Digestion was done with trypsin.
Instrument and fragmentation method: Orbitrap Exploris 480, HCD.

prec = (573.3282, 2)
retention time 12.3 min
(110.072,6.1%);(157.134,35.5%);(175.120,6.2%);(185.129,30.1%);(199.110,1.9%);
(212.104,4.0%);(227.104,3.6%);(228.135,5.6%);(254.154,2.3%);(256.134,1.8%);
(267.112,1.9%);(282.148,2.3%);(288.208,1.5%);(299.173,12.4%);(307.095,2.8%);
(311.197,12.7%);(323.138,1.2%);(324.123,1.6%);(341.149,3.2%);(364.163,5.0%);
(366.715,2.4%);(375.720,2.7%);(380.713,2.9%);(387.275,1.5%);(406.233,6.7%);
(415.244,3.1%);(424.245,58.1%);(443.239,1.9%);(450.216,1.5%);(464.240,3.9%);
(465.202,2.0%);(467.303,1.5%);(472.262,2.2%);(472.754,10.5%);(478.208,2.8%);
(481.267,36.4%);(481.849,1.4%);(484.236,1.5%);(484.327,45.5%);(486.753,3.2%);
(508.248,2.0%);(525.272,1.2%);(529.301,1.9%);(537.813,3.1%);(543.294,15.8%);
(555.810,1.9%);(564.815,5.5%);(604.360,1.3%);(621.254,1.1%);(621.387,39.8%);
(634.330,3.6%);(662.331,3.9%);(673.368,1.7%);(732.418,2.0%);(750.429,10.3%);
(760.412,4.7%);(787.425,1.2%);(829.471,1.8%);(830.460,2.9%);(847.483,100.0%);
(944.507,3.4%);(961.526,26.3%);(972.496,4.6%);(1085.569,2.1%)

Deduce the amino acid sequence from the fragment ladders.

The neutral mass calculated from the precursor m/z 573.3282 and charge 2+ is 1144.642 Da.

y series (read from the C-terminus; start 19.018, water plus a proton):
y1 175.120: +156.102 = R
y2 288.208: +113.088 = L/I
y3 387.275: +99.067 = V
y4 484.327: +97.052 = P
y5 621.387: +137.060 = H
y6 750.429: +129.042 = E
y7 847.483: +97.054 = P
y8 961.526: +114.043 = N
MH+ - last y ion: 184.12 = tentatively A + L/I, order unknown

b series, N-terminal end first, starting from the mass of a proton (1.007):
b2 185.129: +184.122 = tentatively A + L/I, order unknown
b3 299.173: +114.044 = N
b5 525.272: +226.099 = tentatively E + P, order unknown
b6 662.331: +137.059 = H

Putting the steps together: [184.122 Da]NPEHPVLR. This is not a full sequence. Leu and Ile weigh the same, so both are written L.

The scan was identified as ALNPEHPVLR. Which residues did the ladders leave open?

- AL: calculated 184.121, observed 184.122
Total: 1144.635 Da calculated, 1144.642 Da from the precursor.

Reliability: 99%
Fragment annotation:
m/z 110.07: H immonium
m/z 157.13: a2
m/z 175.12: y1
m/z 185.13: b2
m/z 199.11: internal PE-CO
m/z 212.10: internal NP
m/z 227.10: internal PE
m/z 228.14: internal LN
m/z 267.11: internal EH
m/z 282.15: b3-NH3
m/z 288.21: y2
m/z 299.17: b3
m/z 311.20: y5^2+
m/z 323.14: internal NPE-H2O
m/z 341.15: internal NPE
m/z 364.16: internal PEH
m/z 366.72: y6-H2O^2+
m/z 375.72: y6^2+
m/z 387.28: y3
m/z 415.24: y7-H2O^2+
m/z 424.25: y7^2+
m/z 467.30: y4-NH3
m/z 472.26: y8-H2O^2+
m/z 472.75: y8-NH3^2+
m/z 478.21: internal NPEH
m/z 481.27: y8^2+
m/z 484.33: y4
m/z 508.25: b5-NH3
m/z 525.27: b5
m/z 529.30: y9-NH3^2+
m/z 537.81: y9^2+
m/z 564.82: precursor-NH3^2+
m/z 604.36: y5-NH3
m/z 621.39: y5
m/z 634.33: a6
m/z 662.33: b6
m/z 673.37: internal PEHPVL
m/z 732.42: y6-H2O
m/z 750.43: y6
m/z 829.47: y7-H2O
m/z 830.46: y7-NH3
m/z 847.48: y7
m/z 944.51: y8-NH3
m/z 961.53: y8